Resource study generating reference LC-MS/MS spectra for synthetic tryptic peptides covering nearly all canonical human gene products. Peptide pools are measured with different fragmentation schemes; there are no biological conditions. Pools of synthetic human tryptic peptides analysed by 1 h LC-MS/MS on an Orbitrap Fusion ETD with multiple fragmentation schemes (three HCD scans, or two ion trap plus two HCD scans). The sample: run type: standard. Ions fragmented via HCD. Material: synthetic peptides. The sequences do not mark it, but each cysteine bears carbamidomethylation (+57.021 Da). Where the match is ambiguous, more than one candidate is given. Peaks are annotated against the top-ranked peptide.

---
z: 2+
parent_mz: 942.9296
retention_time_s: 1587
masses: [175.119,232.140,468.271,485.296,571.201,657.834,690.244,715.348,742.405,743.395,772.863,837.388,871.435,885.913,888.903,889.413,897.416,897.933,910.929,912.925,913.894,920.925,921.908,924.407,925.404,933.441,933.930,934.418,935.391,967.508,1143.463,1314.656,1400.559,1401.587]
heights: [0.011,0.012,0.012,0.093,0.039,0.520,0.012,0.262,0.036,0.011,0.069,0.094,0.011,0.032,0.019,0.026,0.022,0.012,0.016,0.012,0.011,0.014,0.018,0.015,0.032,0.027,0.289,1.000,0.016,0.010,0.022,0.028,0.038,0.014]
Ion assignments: 175.119 -> y1 +R; 232.140 -> y2 +G; 485.296 -> y4 +PR; 742.405 -> y6 +QE; 871.435 -> y7 +E; 1314.656 -> y11; 657.834 -> y11^2+; 715.348 -> y12^2+ +D; 772.863 -> y13^2+ +D; 837.388 -> y14^2+ +E; 885.913 -> y15^2+ +P; 571.201 -> b5; 1143.463 -> b10; 1400.559 -> b12 +QE; 468.271 -> y4-NH3; 967.508 -> y8-NH3; 933.930 -> parent-H2O^2+; 934.418 -> parent-NH3^2+
ID: NPEDDGCLLEQEPRGR (confident, 99%)
Modifications: only the fixed ones
Chemical formula: C75H121N25O30S
Error: +0.8 ppm
Intensity explained: 90%
Bonds covered: 10 of 15
Observed mass: 1883.845 Da